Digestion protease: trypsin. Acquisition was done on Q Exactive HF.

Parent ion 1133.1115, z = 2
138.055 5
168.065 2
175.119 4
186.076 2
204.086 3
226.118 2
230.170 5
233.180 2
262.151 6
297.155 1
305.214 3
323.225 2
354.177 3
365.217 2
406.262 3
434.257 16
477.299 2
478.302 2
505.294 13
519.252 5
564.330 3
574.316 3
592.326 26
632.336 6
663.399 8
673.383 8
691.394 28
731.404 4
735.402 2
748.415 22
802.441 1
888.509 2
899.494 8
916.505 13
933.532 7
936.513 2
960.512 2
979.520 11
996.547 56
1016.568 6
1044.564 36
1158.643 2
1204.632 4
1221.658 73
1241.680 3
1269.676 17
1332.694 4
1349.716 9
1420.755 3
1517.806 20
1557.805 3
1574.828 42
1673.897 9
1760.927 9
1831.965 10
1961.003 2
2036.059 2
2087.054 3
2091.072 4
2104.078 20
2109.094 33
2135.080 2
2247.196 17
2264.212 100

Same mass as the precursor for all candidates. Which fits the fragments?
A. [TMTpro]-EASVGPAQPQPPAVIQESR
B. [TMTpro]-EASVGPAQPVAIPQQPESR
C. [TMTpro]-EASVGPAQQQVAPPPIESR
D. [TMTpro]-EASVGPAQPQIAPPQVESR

A
b and y ions that find a matching peak: 24 for A, 18 for B, 18 for C and 20 for D.

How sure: high
Peaks accounted for: 175.12 (y1), 226.12 (internal QP), 262.15 (y2), 297.16 (internal PAQ), 305.21 (tag ion), 354.18 (internal QPQ), 365.22 (internal PPAV), 406.26 (a1), 434.26 (b1), 477.30 (a2), 478.30 (internal PPAVI), 505.29 (b2), 519.25 (y4), 564.33 (a3), 574.32 (b3-H2O), 592.33 (b3), 632.34 (y5), 663.40 (a4), 673.38 (b4-H2O), 691.39 (b4), 731.40 (y6), 748.42 (b5), 802.44 (y7), 888.51 (a7), 899.49 (y8), 916.51 (b7), 979.52 (y9-NH3), 996.55 (y9), 1016.57 (a8), 1044.56 (b8), 1204.63 (y11-NH3), 1221.66 (y11), 1241.68 (a10), 1269.68 (b10), 1332.69 (y12-NH3), 1349.72 (y12), 1420.76 (y13), 1517.81 (y14), 1557.81 (y15-NH3), 1574.83 (y15), 1673.90 (y16), 1760.93 (y17), 1831.97 (y18)